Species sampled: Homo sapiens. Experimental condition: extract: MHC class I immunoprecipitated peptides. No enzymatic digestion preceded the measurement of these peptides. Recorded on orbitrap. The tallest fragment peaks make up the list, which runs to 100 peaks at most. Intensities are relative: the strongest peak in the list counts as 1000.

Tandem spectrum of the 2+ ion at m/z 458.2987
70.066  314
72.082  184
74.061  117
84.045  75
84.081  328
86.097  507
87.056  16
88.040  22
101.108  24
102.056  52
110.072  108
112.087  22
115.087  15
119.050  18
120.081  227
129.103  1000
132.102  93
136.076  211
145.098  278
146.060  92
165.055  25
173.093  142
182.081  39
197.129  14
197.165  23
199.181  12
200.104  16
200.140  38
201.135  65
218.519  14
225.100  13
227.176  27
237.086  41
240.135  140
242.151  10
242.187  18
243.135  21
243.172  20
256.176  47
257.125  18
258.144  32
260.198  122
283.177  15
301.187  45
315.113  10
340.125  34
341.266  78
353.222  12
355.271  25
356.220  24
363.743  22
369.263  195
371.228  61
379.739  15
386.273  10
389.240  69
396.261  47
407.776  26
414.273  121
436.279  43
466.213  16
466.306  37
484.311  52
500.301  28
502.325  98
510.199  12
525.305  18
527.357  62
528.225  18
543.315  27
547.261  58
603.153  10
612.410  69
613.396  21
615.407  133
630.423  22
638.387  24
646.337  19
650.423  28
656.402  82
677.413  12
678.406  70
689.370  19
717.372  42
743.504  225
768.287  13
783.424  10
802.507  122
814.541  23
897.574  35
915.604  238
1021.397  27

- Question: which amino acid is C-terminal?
  Leucine or isoleucine (L/I)

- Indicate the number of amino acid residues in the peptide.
  Number of residues: 8.

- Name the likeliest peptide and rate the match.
  1. TAKLIEKL	98%

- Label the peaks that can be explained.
    86.097 Imm-L/I
  84.081 Imm-K-NH3
  145.098 a2
  743.504 y6
  173.093 b2
  615.407 y5
  260.198 y2
  414.273 b4
  74.061 a1
  502.325 y4
  132.102 y1
  656.402 b6
  84.045 Imm-E-H2O
  389.240 y3
  527.357 b5
  371.228 y3-H2O
  102.056 Imm-E
  484.311 y4-H2O
  396.261 b4-H2O
  301.187 b3
  407.776 y7 2+
  355.271 int KLI
  356.220 int LIE
  638.387 b6-H2O
  101.108 Imm-K
  814.541 y7
  363.743 y6-NH3 2+
  243.172 y2-NH3
  242.187 y2-H2O
  283.177 b3-H2O

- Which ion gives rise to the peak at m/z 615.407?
  At m/z 615.407: y5, corresponding to the last 5 residues (LIEKL), charge 1+.

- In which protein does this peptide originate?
  Elongation factor 2 (EEF2, P13639), residues 312 to 319.

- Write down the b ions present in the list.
  b2, b3, b4, b5 and b6.

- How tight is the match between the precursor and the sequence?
  m/z (calc) = 458.2973; error = +3.0 ppm.